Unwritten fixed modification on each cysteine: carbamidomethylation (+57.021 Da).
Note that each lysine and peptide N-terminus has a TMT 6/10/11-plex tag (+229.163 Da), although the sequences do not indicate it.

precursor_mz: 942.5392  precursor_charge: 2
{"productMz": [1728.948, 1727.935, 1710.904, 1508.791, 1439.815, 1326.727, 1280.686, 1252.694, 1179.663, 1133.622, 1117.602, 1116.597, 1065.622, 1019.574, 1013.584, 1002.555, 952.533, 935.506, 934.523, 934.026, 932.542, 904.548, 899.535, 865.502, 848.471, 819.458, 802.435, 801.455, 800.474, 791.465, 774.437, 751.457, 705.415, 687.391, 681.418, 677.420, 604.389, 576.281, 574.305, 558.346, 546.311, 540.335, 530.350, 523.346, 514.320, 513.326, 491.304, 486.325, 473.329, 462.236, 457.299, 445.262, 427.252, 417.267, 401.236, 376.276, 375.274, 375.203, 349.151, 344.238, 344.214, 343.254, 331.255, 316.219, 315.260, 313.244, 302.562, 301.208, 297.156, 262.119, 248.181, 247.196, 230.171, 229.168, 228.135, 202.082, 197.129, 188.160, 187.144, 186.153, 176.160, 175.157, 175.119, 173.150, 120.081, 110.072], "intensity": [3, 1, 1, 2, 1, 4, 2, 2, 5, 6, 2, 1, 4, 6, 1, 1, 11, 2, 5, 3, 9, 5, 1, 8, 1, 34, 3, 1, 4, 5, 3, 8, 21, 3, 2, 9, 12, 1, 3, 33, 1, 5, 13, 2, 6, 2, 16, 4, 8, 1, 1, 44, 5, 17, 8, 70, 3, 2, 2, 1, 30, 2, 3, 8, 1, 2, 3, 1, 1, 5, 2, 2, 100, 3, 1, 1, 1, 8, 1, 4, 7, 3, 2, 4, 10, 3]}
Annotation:
| m/z | ion |
|---|---|
| 120.081 | immonium F |
| 202.082 | internal SN |
| 228.135 | internal NL |
| 230.171 | whole tag |
| 262.119 | internal FN |
| 316.219 | a1 |
| 344.214 | b1 |
| 349.151 | internal SNF |
| 375.203 | internal LFN |
| 376.276 | y1 |
| 417.267 | a2 |
| 427.252 | b2-H2O |
| 445.262 | b2 |
| 462.236 | internal FNLS |
| 491.304 | y2 |
| 530.350 | a3 |
| 540.335 | b3-H2O |
| 558.346 | b3 |
| 604.389 | y3 |
| 677.420 | a4 |
| 705.415 | b4 |
| 751.457 | y4 |
| 791.465 | a5 |
| 801.455 | b5-H2O |
| 802.435 | b5-NH3 |
| 819.458 | b5 |
| 848.471 | y5-NH3 |
| 865.502 | y5 |
| 904.548 | a6 |
| 932.542 | b6 |
| 934.026 | p-NH3++ |
| 934.523 | y6-H2O |
| 935.506 | y6-NH3 |
| 952.533 | y6 |
| 1002.555 | b7-NH3 |
| 1019.574 | b7 |
| 1065.622 | y7 |
| 1116.597 | b8-NH3 |
| 1133.622 | b8 |
| 1179.663 | y8 |
| 1252.694 | a9 |
| 1280.686 | b9 |
| 1326.727 | y9 |
| 1439.815 | y10 |
| 1508.791 | b11 |
Call: NTLFNLSNFLDK (confident, 99%)
Mods: only the fixed ones
Share of listed intensity explained: 82%
Bonds covered: 11 of 11

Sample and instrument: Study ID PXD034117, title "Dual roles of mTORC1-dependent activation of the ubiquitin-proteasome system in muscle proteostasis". The biological material was derived from Mus musculus. Sample conditions: material: skeletal muscle. Digestion was done with trypsin. Acquired on Q Exactive HF.